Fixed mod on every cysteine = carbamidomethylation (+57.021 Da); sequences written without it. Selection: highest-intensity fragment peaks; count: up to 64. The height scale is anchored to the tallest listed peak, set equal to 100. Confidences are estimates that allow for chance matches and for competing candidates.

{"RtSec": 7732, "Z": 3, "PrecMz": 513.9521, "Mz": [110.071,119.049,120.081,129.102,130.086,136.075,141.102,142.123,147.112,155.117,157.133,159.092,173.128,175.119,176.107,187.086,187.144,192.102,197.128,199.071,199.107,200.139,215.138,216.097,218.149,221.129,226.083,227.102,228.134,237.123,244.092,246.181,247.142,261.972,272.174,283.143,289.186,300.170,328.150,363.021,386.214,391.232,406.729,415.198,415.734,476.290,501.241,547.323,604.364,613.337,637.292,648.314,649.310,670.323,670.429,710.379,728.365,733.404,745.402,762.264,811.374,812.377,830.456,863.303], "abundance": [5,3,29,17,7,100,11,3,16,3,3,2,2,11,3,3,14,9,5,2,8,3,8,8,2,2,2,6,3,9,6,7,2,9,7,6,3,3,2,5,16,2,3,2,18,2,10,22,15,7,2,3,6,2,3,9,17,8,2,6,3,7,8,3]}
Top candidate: KYIAAYPETTLAAK [0.99]
PTMs: none | Elemental formula: C72H114N16O21 | Bond coverage: 8 of 13 | Residues whose order the peaks leave open: K1-A4, T9-L11
Assigned peaks: 136.075 imm. Y, 547.323 b5, 415.734 y8^2+, 129.102 y1-H2O, 147.112 y1, 604.364 y6, 187.144 internal-TL-CO, 710.379 b6, 830.456 y8, 199.107 internal-PE-CO, 215.138 internal-TL, 733.404 y7, 130.086 y1-NH3, 227.102 internal-PE, 197.128 internal-TL-H2O, 289.186 y3, 406.729 y8-H2O^2+, 200.139 y2-H2O, 218.149 y2, 476.290 b4, 328.150 internal-PET

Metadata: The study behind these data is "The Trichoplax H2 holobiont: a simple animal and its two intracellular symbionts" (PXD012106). Material from Trichoplax sp. H2 was analysed. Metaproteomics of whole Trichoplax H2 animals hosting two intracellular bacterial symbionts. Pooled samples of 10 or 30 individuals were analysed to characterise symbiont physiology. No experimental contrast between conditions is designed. Sample conditions: material: whole animals. For digestion, trypsin was used. Instrument and fragmentation method: Q Exactive, HCD.